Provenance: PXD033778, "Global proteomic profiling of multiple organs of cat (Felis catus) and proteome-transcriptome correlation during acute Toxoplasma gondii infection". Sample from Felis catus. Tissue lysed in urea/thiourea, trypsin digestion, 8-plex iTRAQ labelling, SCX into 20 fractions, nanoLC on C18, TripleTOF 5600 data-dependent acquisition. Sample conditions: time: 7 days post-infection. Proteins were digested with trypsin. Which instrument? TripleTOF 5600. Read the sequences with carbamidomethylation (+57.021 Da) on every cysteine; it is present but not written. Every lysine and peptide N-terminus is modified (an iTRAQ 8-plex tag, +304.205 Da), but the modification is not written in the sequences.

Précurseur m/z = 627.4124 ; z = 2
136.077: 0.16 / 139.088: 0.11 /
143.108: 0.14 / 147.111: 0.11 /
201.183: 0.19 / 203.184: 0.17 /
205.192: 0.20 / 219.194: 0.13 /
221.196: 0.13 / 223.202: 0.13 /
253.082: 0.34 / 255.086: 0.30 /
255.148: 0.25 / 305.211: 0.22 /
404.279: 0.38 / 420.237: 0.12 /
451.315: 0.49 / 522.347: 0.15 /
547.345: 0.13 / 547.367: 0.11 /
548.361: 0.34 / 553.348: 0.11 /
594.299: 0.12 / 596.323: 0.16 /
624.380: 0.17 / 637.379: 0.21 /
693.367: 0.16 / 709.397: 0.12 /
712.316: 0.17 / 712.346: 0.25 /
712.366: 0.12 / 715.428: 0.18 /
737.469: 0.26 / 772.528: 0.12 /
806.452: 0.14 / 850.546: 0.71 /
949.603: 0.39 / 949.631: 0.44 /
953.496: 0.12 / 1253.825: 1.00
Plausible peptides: {"VLLAAPLPR": "99%"}
PTMs: only the fixed ones; Theoretical neutral mass: 1252.8174 Da; Protein's organism: Felis catus; Precursor neutral mass: 1252.810 Da; Residues whose order the peaks leave open: P6-R9
Assigned peaks: y5 at 553.348, y6 at 624.380, y7 at 737.469, y8 at 850.546, b1 at 404.279, b5 at 772.528, y2-NH3 at 255.148, precursor at 1253.825, tag ion at 305.211